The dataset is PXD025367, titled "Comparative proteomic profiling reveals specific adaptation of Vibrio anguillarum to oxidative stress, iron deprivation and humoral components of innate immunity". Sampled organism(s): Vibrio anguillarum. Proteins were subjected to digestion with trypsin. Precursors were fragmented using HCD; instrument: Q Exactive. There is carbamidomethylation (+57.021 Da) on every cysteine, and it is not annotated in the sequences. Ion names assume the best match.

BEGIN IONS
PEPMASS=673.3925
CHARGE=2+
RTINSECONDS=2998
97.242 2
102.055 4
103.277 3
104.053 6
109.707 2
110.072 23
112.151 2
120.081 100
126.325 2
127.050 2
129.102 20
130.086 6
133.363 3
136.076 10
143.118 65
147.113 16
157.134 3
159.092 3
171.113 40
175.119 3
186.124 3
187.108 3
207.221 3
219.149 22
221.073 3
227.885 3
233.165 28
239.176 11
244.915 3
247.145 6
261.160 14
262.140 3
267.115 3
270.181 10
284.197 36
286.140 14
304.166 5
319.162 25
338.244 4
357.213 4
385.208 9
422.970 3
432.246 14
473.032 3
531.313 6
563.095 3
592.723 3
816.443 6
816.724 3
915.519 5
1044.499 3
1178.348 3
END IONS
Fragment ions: 120.081 Imm-F, 129.102 y1-H2O, 130.086 y1-NH3, 143.118 a2, 147.113 y1, 171.113 b2, 219.149 internal-FV-CO, 233.165 internal-IF-CO, 247.145 internal-FV, 261.160 internal-IF, 262.140 y2, 270.181 internal-VGL, 284.197 b3, 286.140 internal-GLD, 304.166 internal-FVG, 319.162 y3, 385.208 internal-VGLD, 432.246 y4, 531.313 y5, 816.443 y8, 915.519 y9
Best candidate: GLIFVGLDVIGDK
Match probability: 0.99
Alternative assignments: none close
Formula: C63H104N14O18 | Error: +3.8 ppm | Protein match: Glutathione synthetase (gshB, A0A289G7Z4) | Residues: 266-278 | Residues whose order the peaks leave open: G1-L2, G6-D8